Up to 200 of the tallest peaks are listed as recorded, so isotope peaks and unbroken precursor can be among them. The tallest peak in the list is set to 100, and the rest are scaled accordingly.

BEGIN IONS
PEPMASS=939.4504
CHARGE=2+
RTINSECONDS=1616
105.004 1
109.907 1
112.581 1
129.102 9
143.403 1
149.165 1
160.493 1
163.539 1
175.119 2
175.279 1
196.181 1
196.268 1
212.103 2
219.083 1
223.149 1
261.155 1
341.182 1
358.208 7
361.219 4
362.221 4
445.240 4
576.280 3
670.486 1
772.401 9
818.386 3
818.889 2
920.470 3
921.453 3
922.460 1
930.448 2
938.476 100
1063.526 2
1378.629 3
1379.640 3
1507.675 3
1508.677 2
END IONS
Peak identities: y2 +NK (261.155), y3 +P (358.208), y4 +S (445.240), y5 +M (576.280), y7 +PV (772.401), y9 +YQ (1063.526), y12 +GEE (1378.629), y13 +E (1507.675), y14++ +K (818.386), y1-H2O (129.102), y3-NH3 (341.182), p-H2O++ (930.448), internal-PN (212.103), y14++ 13C (818.889), y12 13C (1379.640), y13 13C (1508.677)
What it could be:
#1 ELKEGEEYQPVMSPNK (0.99)
Modified residues: none | Calculated mass: 1876.8877 Da | Mass error: -0.8 ppm | Intensity explained: 29% | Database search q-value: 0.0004 | Precursor neutral mass: 1876.886 Da | Order not shown by the fragments: E1-L2, G5-E7, Y8-Q9, P10-V11, N15-K16

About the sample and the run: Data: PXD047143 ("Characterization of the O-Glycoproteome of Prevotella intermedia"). The specimen is from Prevotella intermedia ATCC 25611 = DSM 20706. Experimental condition: strain: ATCC 25611. The peptides result from digestion with trypsin. Instrument for these spectra: Orbitrap Fusion Lumos.